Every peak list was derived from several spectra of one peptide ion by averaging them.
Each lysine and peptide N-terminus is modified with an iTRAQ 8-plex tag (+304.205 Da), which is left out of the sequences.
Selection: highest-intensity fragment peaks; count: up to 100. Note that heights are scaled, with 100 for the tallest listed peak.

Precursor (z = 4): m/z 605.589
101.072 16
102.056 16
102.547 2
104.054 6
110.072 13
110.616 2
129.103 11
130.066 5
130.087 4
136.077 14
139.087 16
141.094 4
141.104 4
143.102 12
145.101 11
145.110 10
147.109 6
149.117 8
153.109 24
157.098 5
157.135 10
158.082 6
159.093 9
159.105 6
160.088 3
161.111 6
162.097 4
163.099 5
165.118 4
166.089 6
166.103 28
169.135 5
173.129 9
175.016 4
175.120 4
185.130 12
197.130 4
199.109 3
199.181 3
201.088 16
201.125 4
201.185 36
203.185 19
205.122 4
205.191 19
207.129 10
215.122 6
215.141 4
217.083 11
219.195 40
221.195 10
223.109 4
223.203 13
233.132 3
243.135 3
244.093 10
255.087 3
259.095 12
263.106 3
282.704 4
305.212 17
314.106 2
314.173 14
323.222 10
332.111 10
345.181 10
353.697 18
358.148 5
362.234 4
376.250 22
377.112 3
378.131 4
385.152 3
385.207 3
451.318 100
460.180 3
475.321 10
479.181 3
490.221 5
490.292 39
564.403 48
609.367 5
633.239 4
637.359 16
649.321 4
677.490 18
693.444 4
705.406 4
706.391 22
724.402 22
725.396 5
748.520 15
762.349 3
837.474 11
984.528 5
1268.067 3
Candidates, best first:
  ANFSLFDDTDQLALLK 99%
PTMs: only the fixed ones | Formula: C96[13C]14H175N25[15N]2O33 | Matched intensity: 37% | Order taken from the database: F6-L12
Ions assigned: Imm-Q = 101.072, y2++ = 282.704, tag ion = 305.212, internal-DDT = 332.111, b1 = 376.250, internal-FDD = 378.131, y1 = 451.318, internal-FDDT = 479.181, b2 = 490.292, y2 = 564.403, a3 = 609.367, b3 = 637.359, y3 = 677.490, b4-H2O = 706.391, b4 = 724.402, b4 isotope = 725.396, y4 = 748.520, b5 = 837.474

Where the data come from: Source organism: Escherichia coli. Fragmentation used: HCD.